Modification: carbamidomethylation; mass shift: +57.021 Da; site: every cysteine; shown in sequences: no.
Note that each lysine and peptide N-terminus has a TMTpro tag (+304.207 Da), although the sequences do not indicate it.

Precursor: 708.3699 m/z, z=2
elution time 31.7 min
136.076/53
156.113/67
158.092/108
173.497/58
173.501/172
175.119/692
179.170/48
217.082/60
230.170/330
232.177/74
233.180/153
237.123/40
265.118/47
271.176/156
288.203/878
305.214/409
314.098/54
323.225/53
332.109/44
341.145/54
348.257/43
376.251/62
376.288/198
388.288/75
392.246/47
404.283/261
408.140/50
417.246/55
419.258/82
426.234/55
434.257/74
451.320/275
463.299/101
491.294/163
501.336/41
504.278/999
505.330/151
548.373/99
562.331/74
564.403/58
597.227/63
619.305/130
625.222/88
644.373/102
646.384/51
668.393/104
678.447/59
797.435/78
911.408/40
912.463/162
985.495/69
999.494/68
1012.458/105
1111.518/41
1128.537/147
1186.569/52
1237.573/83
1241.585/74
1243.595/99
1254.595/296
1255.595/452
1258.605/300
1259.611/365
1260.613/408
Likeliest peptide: VTYEDSEIR
Estimated confidence: secure
Not ruled out: none close
Mods: only the fixed ones
Formula: C55[13C]7H99N13[15N]2O22
Intensity explained: 51%
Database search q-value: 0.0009
Protein's organism: Rattus norvegicus
Observed mass: 1414.725 Da
Explained peaks: 504.278 -> y4+, 288.203 -> y2+, 175.119 -> y1+, 305.214 -> whole tag, 404.283 -> b1+, 376.288 -> a1+, 912.463 -> b5+, 271.176 -> y2-NH3+, 505.330 -> b2+, 1128.537 -> b7+, 619.305 -> y5+, 158.092 -> y1-NH3+, 1012.458 -> y8+, 668.393 -> b3+, 797.435 -> b4+, 999.494 -> b6+, 217.082 -> int. SE, 417.246 -> y3+, 314.098 -> int. EDS-H2O, 136.076 -> Y immonium, 408.140 -> int. YED, 265.118 -> int. TY, 332.109 -> int. EDS, 911.408 -> y7+, 237.123 -> int. TY-CO

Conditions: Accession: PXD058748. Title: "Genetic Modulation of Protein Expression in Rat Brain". Sample from Rattus norvegicus. Experimental condition: material: whole brain. Protein cleavage by trypsin. Fragmentation: HCD; instrument: Orbitrap Fusion.